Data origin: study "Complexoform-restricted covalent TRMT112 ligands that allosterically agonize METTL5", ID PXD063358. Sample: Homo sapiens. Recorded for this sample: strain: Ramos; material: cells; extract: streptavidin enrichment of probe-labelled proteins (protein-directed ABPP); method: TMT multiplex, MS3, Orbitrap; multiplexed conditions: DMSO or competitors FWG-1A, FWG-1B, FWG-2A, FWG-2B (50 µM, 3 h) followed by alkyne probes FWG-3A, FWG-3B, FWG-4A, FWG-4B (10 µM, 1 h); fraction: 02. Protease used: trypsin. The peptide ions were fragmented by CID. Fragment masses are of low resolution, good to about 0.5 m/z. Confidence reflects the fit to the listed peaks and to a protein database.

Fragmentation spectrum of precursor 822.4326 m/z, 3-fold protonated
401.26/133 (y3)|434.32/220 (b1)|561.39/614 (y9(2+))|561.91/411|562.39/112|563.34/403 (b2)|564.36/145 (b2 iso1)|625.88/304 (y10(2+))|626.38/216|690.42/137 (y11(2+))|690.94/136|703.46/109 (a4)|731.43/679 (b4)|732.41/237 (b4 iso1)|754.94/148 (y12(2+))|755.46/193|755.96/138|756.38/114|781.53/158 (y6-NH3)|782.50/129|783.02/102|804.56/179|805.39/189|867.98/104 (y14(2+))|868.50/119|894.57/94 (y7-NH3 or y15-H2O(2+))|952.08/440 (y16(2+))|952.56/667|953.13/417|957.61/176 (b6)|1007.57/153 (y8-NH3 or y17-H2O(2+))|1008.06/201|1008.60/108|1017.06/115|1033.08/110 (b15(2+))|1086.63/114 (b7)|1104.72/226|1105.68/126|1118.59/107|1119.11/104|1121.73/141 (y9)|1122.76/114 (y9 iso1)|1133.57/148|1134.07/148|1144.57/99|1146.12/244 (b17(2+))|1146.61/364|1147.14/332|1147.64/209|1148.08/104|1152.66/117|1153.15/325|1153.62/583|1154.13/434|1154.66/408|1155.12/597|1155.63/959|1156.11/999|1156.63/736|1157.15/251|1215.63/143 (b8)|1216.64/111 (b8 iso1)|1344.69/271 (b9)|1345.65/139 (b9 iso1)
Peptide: (+304.21)-EEPAPEEEEPLLLQRPER - confident, 99%
Molecular formula: C101[13C]7H174N26[15N]2O37
Precursor error: -0.4 ppm
Matched intensity: 34%
Cleavages seen: 9 of 17
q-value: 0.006
Protein match: U3 small nucleolar RNA-associated protein 14 homolog A (UTP14A, Q9BVJ6)
Location: 490-507
Observed mass: 2464.276 Da
Order not fixed by the main ion series: P3-A4, P5-E6, P10-R15, P16-E17